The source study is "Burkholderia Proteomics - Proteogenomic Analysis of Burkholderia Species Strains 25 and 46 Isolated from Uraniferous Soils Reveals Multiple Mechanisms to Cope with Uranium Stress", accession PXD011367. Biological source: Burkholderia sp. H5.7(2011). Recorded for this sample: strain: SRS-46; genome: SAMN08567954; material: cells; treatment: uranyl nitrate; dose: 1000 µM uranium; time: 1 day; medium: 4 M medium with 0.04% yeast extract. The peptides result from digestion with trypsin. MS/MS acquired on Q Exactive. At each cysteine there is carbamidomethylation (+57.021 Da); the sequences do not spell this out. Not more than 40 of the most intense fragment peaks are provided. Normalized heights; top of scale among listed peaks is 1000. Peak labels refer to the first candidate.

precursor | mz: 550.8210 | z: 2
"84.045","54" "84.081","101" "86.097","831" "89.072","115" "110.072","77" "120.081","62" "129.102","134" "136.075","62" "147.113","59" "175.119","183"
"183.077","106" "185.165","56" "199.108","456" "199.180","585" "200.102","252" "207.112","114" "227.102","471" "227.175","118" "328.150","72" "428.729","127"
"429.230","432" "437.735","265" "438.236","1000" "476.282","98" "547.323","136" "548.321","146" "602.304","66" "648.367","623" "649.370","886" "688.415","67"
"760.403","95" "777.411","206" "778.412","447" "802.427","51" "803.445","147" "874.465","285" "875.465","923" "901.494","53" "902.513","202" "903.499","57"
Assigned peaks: 175.12: y1, 476.28: y4, 547.32: y5, 648.37: y6, 777.41: y7, 874.47: y8, 437.74: y8++, 227.18: b2, 428.73: y8-H2O++, 199.18: a2, 328.15: PET internal, 84.05: imm. E-H2O, 86.10: imm. L/I
Interpretation: LLPETASTIR (confidence 99%)
PTMs: none | Molecular formula: C48H85N13O16 | Precursor mass error: +3.4 ppm | Backbone bonds with an ion: 6 of 9 | Precursor neutral mass: 1099.627 Da | Residues whose order the peaks leave open: S7-I9